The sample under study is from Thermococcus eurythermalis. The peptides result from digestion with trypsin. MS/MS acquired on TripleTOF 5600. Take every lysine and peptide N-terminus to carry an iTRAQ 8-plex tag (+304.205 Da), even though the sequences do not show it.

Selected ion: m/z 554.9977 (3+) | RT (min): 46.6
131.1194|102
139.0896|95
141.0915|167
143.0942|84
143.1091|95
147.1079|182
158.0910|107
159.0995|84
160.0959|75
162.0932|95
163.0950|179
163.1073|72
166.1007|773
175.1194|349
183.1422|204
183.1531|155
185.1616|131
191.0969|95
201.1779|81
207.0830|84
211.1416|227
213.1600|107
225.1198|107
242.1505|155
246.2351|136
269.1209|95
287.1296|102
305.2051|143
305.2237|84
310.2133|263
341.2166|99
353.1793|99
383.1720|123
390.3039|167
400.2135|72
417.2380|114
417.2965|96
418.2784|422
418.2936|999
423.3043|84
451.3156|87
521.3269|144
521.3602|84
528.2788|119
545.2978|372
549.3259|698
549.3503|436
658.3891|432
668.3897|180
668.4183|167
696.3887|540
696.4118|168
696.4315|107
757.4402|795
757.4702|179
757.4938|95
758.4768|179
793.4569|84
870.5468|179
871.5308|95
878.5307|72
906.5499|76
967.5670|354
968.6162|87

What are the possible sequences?
1) LMFPIVLQLER - 99%

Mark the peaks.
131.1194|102 ?
139.0896|95 ?
141.0915|167 ?
143.0942|84 ?
143.1091|95 ?
147.1079|182 ?
158.0910|107 y1-NH3
159.0995|84 ?
160.0959|75 ?
162.0932|95 ?
163.0950|179 ?
163.1073|72 ?
166.1007|773 ?
175.1194|349 y1
183.1422|204 ?
183.1531|155 ?
185.1616|131 ?
191.0969|95 ?
201.1779|81 ?
207.0830|84 ?
211.1416|227 ?
213.1600|107 ?
225.1198|107 ?
242.1505|155 ?
246.2351|136 ?
269.1209|95 ?
287.1296|102 y2-NH3
305.2051|143 ?
305.2237|84 ?
310.2133|263 int(PIV)
341.2166|99 int(VLQ)
353.1793|99 ?
383.1720|123 ?
390.3039|167 a1
400.2135|72 y3-NH3
417.2380|114 y3
417.2965|96 ?
418.2784|422 ?
418.2936|999 b1
423.3043|84 ?
451.3156|87 ?
521.3269|144 ?
521.3602|84 ?
528.2788|119 y4-NH3
545.2978|372 y4
549.3259|698 parent-NH3^3+
549.3503|436 ?
658.3891|432 y5
668.3897|180 ?
668.4183|167 a3
696.3887|540 ?
696.4118|168 b3
696.4315|107 ?
757.4402|795 ?
757.4702|179 y6
757.4938|95 ?
758.4768|179 ?
793.4569|84 b4
870.5468|179 y7
871.5308|95 ?
878.5307|72 ?
906.5499|76 b5
967.5670|354 ?
968.6162|87 ?

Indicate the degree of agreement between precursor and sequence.
Error in ppm: -8.0 (calculated m/z 555.0021).